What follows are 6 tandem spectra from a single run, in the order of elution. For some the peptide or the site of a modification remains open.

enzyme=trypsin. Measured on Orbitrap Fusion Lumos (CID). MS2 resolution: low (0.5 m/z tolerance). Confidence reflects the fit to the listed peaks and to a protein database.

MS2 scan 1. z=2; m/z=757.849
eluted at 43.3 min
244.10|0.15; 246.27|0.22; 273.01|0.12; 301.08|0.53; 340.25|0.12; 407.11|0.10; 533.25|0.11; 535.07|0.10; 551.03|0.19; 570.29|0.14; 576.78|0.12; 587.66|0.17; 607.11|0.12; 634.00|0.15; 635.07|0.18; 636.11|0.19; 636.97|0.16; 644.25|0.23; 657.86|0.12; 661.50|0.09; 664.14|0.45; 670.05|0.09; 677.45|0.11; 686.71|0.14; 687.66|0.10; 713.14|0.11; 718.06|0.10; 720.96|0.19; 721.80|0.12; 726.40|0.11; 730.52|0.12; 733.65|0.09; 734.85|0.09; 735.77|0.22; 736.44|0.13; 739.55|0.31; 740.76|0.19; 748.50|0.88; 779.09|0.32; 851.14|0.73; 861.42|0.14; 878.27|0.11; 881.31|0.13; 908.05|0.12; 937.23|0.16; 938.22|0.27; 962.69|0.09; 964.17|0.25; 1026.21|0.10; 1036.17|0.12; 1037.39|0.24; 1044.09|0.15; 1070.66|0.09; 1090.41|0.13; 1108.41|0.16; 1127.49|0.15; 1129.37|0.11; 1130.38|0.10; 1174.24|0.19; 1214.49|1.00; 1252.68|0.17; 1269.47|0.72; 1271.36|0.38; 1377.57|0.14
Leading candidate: HYSYIN(+0.98)EFVDAR (99%)
What each peak is: 273.01 a2; 301.08 b2; 551.03 b4; 607.11 y5; 636.11 a5; 664.14 b5; 736.44 y6; 748.50 precursor-H2O²⁺; 779.09 b6; 851.14 y7; 908.05 b7; 964.17 y8; 1037.39 b8-H2O; 1127.49 y9; 1214.49 y10; 1269.47 b10; 1377.57 y11

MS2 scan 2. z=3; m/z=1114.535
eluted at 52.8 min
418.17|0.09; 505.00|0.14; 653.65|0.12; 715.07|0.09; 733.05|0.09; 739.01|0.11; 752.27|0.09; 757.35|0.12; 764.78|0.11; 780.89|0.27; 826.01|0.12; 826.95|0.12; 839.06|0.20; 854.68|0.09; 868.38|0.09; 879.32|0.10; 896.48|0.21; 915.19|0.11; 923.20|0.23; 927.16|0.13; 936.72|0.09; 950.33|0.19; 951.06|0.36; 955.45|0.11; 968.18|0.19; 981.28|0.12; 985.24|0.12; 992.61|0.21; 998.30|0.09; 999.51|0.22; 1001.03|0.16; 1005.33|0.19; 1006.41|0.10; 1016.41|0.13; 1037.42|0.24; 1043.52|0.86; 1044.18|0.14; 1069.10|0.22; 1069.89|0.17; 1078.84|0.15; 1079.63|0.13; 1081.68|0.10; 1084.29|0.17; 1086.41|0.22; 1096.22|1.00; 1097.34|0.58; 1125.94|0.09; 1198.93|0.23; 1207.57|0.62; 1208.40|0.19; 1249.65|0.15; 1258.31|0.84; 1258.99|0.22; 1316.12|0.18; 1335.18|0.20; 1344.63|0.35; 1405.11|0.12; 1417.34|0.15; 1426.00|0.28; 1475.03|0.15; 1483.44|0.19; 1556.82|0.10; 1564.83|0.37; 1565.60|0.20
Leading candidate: IVYDYGDTPGMQRPVSGNSNALGSQSLDDRK isolated at M+1 (99%)
What each peak is: 418.17 y3; 923.20 y18²⁺; 951.06 y27³⁺; 1001.03 y19²⁺; 1005.33 y9; 1043.52 y29³⁺; 1081.68 b10; 1207.57 y23²⁺; 1258.31 y24²⁺; 1316.12 y25²⁺; 1344.63 y26²⁺; 1405.11 b27²⁺; 1426.00 y27²⁺; 1483.44 y28²⁺; 1564.83 y29²⁺

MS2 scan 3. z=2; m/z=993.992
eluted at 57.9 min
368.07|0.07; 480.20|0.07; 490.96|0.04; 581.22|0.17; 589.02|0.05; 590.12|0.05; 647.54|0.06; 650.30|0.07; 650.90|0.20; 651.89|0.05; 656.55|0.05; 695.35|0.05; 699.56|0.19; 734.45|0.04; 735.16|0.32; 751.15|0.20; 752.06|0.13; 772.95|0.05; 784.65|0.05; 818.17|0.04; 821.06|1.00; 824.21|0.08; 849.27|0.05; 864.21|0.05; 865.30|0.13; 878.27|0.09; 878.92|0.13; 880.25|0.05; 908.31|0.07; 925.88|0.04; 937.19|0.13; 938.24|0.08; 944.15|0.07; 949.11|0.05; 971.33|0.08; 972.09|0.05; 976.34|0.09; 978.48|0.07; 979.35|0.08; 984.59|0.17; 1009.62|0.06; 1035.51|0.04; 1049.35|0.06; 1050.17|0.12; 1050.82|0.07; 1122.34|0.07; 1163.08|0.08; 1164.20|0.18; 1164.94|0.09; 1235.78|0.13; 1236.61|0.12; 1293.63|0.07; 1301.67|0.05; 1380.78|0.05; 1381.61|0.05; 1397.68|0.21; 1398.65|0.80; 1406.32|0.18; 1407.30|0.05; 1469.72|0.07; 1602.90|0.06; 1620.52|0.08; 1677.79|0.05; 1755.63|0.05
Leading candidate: VMDGDAPHN(+0.98)ANIGITLGYK (75%) / VMDGDAPHNANIGITLGYK isolated at M+1 (10%) / VMDGDAPHNAN(+0.98)IGITLGYK (5%)
The 1 Da shift has two readings: isotope or deamidation.
What each peak is for the first candidate: 480.20 y4; 581.22 y5; 589.02 b6; 735.16 y14²⁺; 751.15 y7; 821.06 y16²⁺; 864.21 y8; 878.92 y17²⁺; 978.48 y9; 984.59 precursor-H2O²⁺; 1049.35 y10; 1293.63 b13; 1301.67 y12; 1380.78 y13-H2O; 1398.65 y13; 1406.32 b14; 1407.30 b14 13C; 1469.72 y14; 1620.52 b16; 1677.79 b17

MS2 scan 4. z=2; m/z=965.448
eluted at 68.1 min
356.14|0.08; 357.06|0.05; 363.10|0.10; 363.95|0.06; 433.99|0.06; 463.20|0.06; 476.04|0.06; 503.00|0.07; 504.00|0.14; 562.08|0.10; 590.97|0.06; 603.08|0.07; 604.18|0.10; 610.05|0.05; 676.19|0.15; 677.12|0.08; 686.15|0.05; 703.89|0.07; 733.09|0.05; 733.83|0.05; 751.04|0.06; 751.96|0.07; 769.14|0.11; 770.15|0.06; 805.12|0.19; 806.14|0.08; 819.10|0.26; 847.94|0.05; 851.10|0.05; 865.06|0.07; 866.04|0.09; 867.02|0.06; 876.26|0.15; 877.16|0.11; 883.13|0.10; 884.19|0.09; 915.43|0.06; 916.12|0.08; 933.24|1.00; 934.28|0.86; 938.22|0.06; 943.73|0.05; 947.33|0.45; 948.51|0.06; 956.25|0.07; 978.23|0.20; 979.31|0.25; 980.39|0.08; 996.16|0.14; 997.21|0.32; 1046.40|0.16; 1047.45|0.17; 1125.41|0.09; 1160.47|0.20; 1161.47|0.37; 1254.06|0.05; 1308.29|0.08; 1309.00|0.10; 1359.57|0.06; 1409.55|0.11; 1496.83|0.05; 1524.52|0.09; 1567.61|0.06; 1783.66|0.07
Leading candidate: EYLDTFNIGAENGAATDK isolated at M+1 (60%) / EYLDTFN(+0.98)IGAENGAATDK (35%)
The 1 Da shift has two readings: isotope or deamidation.
What each peak is for the first candidate: 363.10 y3; 433.99 y4; 503.00 b4-H2O; 504.00 b4-NH3; 562.08 y6; 604.18 b5-H2O; 676.19 y7; 677.12 y7 13C; 751.04 b6-H2O; 769.14 b6; 770.15 b6 13C; 805.12 y8; 806.14 y8 13C; 819.10 y16²⁺; 865.06 b7-H2O; 866.04 b7-NH3; 867.02 b7-NH3 13C; 876.26 y9; 883.13 b7; 915.43 y10-H2O; 916.12 y10-NH3; 933.24 y10; 978.23 b8-H2O; 979.31 b8-NH3; 980.39 b8-NH3 13C; 996.16 b8; 1046.40 y11; 1160.47 y12

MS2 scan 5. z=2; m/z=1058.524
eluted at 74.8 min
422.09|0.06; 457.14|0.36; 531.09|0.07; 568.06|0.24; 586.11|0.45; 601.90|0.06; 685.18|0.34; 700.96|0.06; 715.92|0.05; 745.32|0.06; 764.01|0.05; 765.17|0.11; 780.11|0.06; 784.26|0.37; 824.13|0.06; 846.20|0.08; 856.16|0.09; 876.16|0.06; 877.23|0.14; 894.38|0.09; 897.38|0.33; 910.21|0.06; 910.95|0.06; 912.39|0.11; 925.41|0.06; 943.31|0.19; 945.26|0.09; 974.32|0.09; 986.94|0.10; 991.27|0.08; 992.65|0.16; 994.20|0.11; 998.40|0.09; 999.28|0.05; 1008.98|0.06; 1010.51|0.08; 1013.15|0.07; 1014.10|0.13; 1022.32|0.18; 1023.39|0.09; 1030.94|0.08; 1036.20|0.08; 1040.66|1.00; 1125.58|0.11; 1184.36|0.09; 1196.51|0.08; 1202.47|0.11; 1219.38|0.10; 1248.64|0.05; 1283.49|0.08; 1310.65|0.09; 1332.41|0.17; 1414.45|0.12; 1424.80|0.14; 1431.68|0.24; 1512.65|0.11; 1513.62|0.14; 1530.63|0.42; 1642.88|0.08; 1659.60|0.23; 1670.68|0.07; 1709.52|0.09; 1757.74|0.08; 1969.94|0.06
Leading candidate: VM(+15.99)QSC(+125.05)NNADILVVEPNVK isolated at M+2 (95%)
What each peak is: 457.14 y4; 568.06 y5-H2O; 586.11 y5; 685.18 y6; 784.26 y7; 897.38 y8; 925.41 y16-H2O²⁺; 1010.51 y9; 1125.58 y10; 1196.51 y11; 1310.65 y12; 1424.80 y13

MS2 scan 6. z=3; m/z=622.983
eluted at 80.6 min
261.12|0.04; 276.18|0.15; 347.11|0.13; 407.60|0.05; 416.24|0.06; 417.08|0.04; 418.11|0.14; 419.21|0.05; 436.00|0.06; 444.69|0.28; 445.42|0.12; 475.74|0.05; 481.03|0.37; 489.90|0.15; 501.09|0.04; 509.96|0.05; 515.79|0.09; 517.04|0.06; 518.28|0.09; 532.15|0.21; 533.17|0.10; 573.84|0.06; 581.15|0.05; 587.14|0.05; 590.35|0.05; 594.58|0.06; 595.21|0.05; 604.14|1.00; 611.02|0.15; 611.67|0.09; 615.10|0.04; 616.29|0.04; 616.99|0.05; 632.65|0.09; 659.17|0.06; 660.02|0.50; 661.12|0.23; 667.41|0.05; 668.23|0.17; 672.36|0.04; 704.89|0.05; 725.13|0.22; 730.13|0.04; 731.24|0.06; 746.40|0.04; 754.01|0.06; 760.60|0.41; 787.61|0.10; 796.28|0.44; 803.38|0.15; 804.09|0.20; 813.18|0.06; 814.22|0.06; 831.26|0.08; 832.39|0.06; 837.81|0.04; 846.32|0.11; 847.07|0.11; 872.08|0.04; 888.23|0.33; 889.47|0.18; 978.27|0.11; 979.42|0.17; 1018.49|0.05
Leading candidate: RLFVVDTFC(+125.05)GANAATR isolated at M+1 (99%)
What each peak is: 276.18 y2; 347.11 y3; 418.11 y4; 419.21 y4 13C; 444.69 y8²⁺; 481.03 b8-H2O²⁺ or b8-NH3²⁺; 489.90 b8²⁺; 518.28 y9²⁺; 532.15 y5; 533.17 y5 13C; 604.14 b9²⁺; 632.65 b10²⁺; 660.02 y7; 661.12 y7 13C; 668.23 b11²⁺; 725.13 y13²⁺ or b12²⁺; 760.60 b13²⁺; 796.28 b14²⁺; 803.38 a7; 831.26 b7; 846.32 b15²⁺ or y15-H2O²⁺; 888.23 y8; 978.27 b8